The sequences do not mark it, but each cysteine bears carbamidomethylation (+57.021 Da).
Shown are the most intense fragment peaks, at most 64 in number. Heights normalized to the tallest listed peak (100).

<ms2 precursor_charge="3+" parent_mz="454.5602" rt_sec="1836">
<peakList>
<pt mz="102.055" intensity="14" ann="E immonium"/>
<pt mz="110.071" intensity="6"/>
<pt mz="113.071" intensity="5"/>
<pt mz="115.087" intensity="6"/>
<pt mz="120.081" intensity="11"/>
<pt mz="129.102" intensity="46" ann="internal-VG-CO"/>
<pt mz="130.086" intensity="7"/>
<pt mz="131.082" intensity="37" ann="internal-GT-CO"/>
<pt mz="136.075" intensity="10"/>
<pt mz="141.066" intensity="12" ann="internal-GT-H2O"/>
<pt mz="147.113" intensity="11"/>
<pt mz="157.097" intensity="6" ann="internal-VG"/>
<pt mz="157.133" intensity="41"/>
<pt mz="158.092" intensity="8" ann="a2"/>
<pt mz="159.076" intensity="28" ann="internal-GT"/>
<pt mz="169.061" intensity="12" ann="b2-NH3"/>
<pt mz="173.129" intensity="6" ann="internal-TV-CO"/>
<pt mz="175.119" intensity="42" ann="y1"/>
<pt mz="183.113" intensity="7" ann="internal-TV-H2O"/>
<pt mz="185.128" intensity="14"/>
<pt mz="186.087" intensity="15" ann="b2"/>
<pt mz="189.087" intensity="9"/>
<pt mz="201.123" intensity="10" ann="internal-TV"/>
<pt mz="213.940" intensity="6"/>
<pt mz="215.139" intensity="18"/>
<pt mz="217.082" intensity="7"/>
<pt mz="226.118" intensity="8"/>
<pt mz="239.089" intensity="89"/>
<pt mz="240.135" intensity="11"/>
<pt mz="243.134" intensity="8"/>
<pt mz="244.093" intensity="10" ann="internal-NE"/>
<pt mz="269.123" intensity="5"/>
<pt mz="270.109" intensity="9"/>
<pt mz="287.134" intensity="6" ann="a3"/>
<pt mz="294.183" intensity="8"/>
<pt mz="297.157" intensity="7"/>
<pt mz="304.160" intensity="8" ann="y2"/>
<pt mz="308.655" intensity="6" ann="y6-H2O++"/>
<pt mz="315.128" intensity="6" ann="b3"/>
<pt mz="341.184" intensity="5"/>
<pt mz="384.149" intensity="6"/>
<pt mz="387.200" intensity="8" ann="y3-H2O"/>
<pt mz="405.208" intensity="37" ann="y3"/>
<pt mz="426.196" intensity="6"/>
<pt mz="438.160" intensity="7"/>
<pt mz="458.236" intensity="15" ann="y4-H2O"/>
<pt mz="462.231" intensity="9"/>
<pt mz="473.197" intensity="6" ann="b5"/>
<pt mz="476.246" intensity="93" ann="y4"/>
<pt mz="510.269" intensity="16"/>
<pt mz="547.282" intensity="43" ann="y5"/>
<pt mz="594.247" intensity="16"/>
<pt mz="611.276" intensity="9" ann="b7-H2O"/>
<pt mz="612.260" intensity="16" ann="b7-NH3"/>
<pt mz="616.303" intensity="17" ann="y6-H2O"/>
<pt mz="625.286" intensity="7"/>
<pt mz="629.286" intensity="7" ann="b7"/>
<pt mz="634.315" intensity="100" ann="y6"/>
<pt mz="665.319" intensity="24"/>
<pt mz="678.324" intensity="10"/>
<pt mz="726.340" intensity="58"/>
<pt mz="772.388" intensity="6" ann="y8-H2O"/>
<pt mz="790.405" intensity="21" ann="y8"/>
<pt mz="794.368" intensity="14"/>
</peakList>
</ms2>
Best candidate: ANEGTVGVSAATER (prob. 99%)
Elemental formula: C54H92N18O23 | Monoisotopic mass: 1360.6583 Da | Precursor error: +0.4 ppm | Intensity explained: 58% | Cleavages seen: 11 of 13 | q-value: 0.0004 | From protein: Alkaline phosphatase, tissue-nonspecific isozyme (ALPL, P05186) | Organism: Homo sapiens | Measured neutral mass: 1360.659 Da

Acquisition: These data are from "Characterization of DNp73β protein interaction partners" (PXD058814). The sample was sourced from Homo sapiens. The study characterises the protein interaction partners of the p73 isoform DNp73beta. Saos-2 osteosarcoma cells were transduced with adenoviral vectors expressing DNp73beta, and co-immunoprecipitates were analysed by LC-MS/MS against control pull-downs, in two separate measurement batches. The sample: strain: Saos-2; material: cells; genotype: adenoviral overexpression of DNp73beta; extract: co-immunoprecipitate. The digestion used trypsin. MS2 spectra: HCD, acquired on Q Exactive HF.